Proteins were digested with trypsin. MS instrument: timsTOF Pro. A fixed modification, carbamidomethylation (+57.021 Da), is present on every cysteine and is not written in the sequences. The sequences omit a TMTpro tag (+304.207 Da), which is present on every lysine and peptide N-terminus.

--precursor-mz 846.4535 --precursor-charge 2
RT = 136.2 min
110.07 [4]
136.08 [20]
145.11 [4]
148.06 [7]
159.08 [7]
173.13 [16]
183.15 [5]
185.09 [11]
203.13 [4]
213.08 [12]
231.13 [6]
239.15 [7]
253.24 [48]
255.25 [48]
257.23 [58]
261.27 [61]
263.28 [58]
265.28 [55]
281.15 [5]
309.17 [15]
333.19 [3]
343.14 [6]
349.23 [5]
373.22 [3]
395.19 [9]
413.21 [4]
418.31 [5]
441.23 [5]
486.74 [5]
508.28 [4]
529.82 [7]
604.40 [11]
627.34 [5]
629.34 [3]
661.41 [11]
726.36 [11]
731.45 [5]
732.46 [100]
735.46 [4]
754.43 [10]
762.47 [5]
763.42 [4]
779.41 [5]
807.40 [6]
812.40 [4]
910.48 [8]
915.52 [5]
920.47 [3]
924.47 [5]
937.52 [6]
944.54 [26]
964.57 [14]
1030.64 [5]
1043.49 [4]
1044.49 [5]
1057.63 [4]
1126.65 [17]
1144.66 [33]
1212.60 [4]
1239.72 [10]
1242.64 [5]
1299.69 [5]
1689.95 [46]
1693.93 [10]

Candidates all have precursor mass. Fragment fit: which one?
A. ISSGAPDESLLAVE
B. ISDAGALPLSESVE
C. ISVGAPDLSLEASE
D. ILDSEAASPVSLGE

C, sequence ISVGAPDLSLEASE. In terms of matched b and y ions, the counts are 1 for A, 1 for B, 7 for C and 1 for D.

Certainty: 99%
Explained peaks:
- 148.06: y1+
- 604.40: b3+
- 661.41: b4+
- 732.46: b5+
- 944.54: b7+
- 1057.63: b8+
- 1126.65: b9-H2O+
- 1144.66: b9+
- 1239.72: b10-H2O+